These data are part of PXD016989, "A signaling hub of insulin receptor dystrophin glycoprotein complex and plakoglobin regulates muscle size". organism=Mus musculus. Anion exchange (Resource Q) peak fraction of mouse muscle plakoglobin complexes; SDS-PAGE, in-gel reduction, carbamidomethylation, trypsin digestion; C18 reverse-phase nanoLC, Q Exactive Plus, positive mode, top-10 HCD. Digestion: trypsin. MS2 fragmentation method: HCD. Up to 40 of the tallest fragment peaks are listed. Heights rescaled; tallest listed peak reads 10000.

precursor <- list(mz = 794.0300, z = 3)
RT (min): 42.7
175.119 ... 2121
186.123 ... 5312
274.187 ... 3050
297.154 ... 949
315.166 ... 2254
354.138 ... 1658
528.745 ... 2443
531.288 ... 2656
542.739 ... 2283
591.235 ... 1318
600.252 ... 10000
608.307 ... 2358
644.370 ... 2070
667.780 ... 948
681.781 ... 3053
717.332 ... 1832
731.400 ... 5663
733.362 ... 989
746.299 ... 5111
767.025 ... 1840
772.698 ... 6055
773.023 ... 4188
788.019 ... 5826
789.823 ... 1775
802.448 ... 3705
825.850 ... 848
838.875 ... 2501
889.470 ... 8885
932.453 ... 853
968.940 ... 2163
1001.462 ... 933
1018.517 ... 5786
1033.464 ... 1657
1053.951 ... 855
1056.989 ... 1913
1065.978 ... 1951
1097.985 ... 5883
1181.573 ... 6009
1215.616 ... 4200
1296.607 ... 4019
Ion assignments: 175.119 -> y1; 274.187 -> y2; 531.288 -> y4; 644.370 -> y5; 731.400 -> y6; 802.448 -> y7; 889.470 -> y8; 1018.517 -> y9; 1181.573 -> y10; 1296.607 -> y11; 717.332 -> y12++; 838.875 -> y14++; 968.940 -> y16++; 1033.464 -> y17++; 1097.985 -> y18++; 186.123 -> b2; 315.166 -> b3; 591.235 -> b5; 542.739 -> b9++; 600.252 -> b10++; 681.781 -> b11++; 746.299 -> b12++; 789.823 -> b13++; 1053.951 -> b18++; 1001.462 -> y17-CH4SO++; 1065.978 -> y18-CH4SO++; 297.154 -> b3-H2O; 772.698 -> parent-CH4SO+++; 788.019 -> parent-H2O+++
Call: GKEEM[Oxidation]LN[Deamidated]QHDYESASLQEVR, probability 0.60; else GKEEM[Oxidation]LNQ[Deamidated]HDYESASLQEVR, probability 0.35
The site of the modification is ambiguous.
Taxon: Mus musculus